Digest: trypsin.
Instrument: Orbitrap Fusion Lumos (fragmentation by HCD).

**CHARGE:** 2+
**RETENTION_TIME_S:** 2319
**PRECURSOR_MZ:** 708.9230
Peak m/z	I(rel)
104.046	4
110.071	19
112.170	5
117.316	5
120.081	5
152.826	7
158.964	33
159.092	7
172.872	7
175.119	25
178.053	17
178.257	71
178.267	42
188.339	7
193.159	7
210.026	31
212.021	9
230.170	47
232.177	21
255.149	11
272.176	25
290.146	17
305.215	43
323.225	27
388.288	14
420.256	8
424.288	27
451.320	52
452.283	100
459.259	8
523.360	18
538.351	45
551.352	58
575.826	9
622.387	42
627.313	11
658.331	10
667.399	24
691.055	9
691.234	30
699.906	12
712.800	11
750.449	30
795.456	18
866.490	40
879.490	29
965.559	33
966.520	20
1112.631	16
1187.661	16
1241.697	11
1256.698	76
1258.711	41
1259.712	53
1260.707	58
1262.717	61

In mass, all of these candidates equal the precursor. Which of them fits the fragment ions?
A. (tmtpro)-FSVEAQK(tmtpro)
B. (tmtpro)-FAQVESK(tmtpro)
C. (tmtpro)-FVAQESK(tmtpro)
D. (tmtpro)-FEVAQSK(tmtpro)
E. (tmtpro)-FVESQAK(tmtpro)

C - (tmtpro)-FVAQESK(tmtpro).

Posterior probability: 0.99
Annotation: 120.08 imm(F); 305.22 cleaved tag; 424.29 a1; 451.32 y1; 452.28 b1; 523.36 a2; 538.35 y2; 551.35 b2; 622.39 b3; 667.40 y3; 750.45 b4; 795.46 y4; 866.49 y5; 879.49 b5; 965.56 y6; 966.52 b6